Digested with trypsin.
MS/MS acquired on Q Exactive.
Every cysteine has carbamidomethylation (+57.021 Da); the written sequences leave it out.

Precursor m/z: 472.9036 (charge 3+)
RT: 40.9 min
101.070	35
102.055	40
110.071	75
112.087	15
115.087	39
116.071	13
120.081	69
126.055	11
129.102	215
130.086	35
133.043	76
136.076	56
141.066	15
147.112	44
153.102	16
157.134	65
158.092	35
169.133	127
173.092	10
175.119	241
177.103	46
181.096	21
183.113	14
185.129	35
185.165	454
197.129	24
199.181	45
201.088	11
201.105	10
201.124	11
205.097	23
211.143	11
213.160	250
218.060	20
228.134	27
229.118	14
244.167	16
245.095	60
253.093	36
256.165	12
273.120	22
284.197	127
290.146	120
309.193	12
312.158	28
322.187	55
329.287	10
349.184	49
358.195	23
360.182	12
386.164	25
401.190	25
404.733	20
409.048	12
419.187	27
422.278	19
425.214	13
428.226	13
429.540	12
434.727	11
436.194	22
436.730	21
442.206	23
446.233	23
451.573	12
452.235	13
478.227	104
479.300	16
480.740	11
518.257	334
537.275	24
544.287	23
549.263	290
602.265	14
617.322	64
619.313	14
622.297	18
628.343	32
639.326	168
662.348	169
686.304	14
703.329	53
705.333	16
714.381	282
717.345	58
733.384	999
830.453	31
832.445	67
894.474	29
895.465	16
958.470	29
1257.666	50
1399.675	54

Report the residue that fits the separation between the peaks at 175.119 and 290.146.
It works out to 115.027, which fits aspartate (D) (residue mass 115.027).

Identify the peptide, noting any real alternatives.
CGIKPM(ox)PVVEDR 99%

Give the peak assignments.
518.26: y4, 714.38: y6, 175.12: y1, 639.33: b6-CH4SO, 290.15: y2, 133.04: a1, 617.32: y5, 703.33: b6, 349.18: y6-NH3++, 102.06: E immonium, 158.09: y1-NH3, 894.47: y8-CH4SO, 958.47: y8, 419.19: y3, 442.21: b4-NH3, 273.12: y2-NH3, 218.06: b2, 112.09: R-NH3 immonium, 686.30: b6-NH3, 451.57: precursor-CH4SO+++
Probable second peptide in the scan: LVALAESSR/2 at m/z 473.27, with 213.16: b2, 284.20: b3, 478.23: y4, 549.26: y5, 662.35: y6, 733.38: y7